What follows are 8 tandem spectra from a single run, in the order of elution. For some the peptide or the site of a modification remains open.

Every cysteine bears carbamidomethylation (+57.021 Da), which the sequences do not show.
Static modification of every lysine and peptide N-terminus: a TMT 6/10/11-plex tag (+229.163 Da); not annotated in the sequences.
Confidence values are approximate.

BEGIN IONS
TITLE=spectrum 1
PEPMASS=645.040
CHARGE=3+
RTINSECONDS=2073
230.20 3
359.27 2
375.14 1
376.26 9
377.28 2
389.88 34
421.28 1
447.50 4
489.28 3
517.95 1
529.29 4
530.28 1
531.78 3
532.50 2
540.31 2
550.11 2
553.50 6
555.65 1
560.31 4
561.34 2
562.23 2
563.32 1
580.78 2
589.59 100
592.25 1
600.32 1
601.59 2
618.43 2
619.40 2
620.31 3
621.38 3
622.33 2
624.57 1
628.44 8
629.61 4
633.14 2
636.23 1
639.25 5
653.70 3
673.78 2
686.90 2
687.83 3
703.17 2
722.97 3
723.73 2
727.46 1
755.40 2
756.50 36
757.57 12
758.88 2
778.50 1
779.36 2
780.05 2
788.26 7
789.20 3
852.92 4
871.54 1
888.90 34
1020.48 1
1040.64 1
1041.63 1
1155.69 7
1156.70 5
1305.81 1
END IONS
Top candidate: not identified

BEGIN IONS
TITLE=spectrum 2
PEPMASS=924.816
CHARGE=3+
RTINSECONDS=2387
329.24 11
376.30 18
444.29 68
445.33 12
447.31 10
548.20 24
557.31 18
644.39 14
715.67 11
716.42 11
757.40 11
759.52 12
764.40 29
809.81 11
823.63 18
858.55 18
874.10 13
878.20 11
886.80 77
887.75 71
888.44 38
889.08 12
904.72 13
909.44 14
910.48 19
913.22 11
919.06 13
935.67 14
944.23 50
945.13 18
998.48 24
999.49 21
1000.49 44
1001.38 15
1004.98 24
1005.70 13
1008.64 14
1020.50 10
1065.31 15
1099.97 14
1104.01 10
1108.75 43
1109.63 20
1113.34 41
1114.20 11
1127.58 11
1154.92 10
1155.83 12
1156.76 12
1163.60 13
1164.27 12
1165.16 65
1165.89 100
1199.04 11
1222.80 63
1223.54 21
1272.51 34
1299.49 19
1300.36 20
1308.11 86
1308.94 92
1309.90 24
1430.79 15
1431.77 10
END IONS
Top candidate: VDISLENPGTSPALEAYSETAK + a sodium ion in place of a proton (+21.982 Da) (site open)
Confidence: good, 90%
Protein's organism: Homo sapiens
Matched peaks:
376.30: y1
447.31: y2
548.20: y3
764.40: y5
998.48: y7
1430.79: y11
759.52: y12++
809.81: y13++
886.80: y15++
944.23: y16++
1008.64: y17++
1065.31: y18++
1108.75: y19++
1165.16: y20++
1222.80: y21++
329.24: b1
444.29: b2
557.31: b3
644.39: b4
757.40: b5
1000.49: b7
888.44: b15++
1004.98: b17++
1113.34: b19++
1163.60: b20++
1199.04: b21++
909.44: y6-H2O
910.48: y6-NH3
1104.01: b19-H2O++
919.06: p-H2O+++
445.33: b2 M+1
1001.38: b7 M+1
1431.77: y11 M+1

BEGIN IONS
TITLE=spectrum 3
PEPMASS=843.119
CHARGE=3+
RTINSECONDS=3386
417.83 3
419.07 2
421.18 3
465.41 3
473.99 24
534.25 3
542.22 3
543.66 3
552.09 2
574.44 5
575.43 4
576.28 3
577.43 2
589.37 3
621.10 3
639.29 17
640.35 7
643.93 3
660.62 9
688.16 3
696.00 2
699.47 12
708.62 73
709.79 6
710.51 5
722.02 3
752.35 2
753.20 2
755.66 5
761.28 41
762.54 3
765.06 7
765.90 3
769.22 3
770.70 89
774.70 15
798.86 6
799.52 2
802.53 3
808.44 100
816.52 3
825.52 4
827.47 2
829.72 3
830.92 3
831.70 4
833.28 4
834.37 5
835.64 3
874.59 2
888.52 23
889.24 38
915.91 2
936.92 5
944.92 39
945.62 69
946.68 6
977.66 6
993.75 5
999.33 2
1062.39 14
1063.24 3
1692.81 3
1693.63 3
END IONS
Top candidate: FKPDCVNVEEVLPHWLS
Confidence: firm, 99%
Calculated monoisotopic mass: 2526.3347 Da
Share of listed intensity explained: 58%
Backbone bonds with an ion: 10 of 16
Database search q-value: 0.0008
Protein's organism: Homo sapiens
Cleavage: one end was not made by the enzyme
Matched peaks:
542.22: y4
639.29: y5
752.35: y6
831.70: b3
473.99: b4++
660.62: b7++
774.70: b9++
944.92: b12++
993.75: b13++
1062.39: b14++
708.62: b14+++
770.70: b15+++
808.44: b16+++
888.52: b11++ or y15-H2O++
640.35: y5 M+1

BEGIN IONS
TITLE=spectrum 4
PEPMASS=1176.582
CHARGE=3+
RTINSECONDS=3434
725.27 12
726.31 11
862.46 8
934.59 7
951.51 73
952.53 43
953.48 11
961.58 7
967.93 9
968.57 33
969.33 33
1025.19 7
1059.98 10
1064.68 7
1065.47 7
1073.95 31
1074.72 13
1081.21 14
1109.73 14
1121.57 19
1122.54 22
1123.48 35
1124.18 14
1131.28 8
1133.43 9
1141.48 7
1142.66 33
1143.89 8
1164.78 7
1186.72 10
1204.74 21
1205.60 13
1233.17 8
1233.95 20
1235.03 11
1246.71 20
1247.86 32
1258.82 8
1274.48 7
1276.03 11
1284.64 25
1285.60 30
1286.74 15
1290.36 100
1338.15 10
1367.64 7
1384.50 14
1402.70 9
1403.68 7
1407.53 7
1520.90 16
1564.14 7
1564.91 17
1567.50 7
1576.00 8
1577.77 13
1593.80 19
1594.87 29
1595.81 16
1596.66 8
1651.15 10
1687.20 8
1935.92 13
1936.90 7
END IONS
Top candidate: PYGPMSVGLDFSLPGMEHVYGIPEHADNLR
Confidence: good, 90%
Calculated monoisotopic mass: 3526.7216 Da
Share of listed intensity explained: 29%
Backbone bonds with an ion: 11 of 29
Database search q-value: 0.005
Protein's organism: Homo sapiens
Matched peaks:
725.27: y6
951.51: y8
1121.57: y10
1284.64: y11
1520.90: y13
967.93: y17++
1141.48: y20++
862.46: b6
961.58: b7
1246.71: b10
1593.80: b13
1122.54: b19++
1338.15: b23++
1081.21: b28+++
934.59: y8-NH3
952.53: y8 M+1

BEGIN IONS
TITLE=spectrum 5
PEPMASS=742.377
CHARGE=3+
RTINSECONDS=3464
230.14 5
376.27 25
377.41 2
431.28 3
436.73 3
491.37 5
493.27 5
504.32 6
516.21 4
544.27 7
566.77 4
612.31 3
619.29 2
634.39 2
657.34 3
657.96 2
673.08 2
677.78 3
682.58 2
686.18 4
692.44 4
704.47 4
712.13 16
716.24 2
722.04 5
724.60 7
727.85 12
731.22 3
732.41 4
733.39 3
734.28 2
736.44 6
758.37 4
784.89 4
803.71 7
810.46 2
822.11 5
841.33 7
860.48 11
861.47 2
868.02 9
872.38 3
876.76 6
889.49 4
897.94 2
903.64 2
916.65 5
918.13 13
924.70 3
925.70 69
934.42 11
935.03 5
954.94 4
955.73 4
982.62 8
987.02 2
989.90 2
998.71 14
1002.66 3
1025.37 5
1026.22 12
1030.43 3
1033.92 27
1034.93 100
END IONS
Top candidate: no peptide assigned

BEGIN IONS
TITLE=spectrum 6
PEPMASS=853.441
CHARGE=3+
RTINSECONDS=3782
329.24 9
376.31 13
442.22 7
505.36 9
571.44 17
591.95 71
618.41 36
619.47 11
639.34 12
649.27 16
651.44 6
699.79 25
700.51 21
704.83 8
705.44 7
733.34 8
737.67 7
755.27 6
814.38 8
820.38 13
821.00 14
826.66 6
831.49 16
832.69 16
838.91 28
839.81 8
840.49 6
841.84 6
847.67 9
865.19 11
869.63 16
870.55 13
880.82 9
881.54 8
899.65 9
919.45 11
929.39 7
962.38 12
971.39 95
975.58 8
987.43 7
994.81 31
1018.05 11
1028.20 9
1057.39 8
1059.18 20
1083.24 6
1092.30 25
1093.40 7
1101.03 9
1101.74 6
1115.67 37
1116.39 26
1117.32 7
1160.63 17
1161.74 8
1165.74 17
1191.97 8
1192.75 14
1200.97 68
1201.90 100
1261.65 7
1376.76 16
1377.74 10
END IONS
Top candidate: VLEMETTVEDLQWDIEK with a sodium ion in place of a proton (+21.982 Da) (unlocalised)
Confidence: good, 90%
Protein's organism: Homo sapiens
Matched peaks:
376.31: y1
505.36: y2
618.41: y3
733.34: y4
919.45: y5
1160.63: y7
649.27: y8++
994.81: y14++
1059.18: y15++
1115.67: y16++
329.24: b1
442.22: b2
571.44: b3
831.49: b5
1261.65: b9
699.79: b10++
820.38: b12++
971.39: b14++
1092.30: b16++
704.83: y9-H2O++
1083.24: b16-H2O++
847.67: p-H2O+++
619.47: y3 M+1
1161.74: y7 M+1

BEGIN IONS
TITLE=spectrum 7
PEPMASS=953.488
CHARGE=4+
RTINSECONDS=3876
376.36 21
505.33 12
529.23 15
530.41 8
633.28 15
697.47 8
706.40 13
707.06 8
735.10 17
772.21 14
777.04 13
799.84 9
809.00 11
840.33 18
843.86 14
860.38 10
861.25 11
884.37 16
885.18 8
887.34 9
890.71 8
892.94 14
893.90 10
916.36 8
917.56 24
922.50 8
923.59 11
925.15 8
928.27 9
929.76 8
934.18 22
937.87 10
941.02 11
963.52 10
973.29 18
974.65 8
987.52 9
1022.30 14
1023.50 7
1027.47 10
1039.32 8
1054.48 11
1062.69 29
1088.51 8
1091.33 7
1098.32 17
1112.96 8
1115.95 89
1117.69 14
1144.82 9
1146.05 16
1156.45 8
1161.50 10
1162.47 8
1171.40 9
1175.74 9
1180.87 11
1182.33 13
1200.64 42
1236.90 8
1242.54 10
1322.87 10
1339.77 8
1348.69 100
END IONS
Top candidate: GLEPVDFQPQAGFAAEGVESGTAFSDINLQEK with an M+1 precursor
Confidence: good, 90%
Calculated monoisotopic mass: 3808.9201 Da
Share of listed intensity explained: 26%
Backbone bonds with an ion: 15 of 31
Protein's organism: Homo sapiens
Matched peaks:
376.36: y1
505.33: y2
633.28: y3
860.38: y5
1088.51: y7
1175.74: y8
884.37: y14++
934.18: y15++
1027.47: y17++
1062.69: y18++
1098.32: y19++
1171.40: y20++
529.23: b3
840.33: b6
987.52: b7
1022.30: b18++
963.52: b17-H2O++

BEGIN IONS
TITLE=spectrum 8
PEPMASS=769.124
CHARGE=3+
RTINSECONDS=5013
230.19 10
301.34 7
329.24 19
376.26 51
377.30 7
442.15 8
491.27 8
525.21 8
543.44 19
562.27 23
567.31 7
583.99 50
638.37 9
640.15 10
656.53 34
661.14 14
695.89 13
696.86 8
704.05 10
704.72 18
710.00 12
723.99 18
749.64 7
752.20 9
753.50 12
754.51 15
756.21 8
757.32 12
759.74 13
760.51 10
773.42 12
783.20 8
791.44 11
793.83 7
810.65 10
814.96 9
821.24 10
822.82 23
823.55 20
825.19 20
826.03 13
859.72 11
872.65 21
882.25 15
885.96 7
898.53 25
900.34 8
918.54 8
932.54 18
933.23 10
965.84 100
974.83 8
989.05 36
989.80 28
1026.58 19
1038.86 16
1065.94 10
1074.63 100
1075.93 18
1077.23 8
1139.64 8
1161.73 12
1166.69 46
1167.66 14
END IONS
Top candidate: unknown

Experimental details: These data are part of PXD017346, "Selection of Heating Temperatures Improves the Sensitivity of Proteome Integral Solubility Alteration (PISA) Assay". The sample material stems from Homo sapiens. Recorded for this sample: material: cell line lysate. Proteolytic enzyme: trypsin. MS instrument: Orbitrap Fusion | fragmentation: CID. The fragment scans are low resolution (about ±0.5 m/z).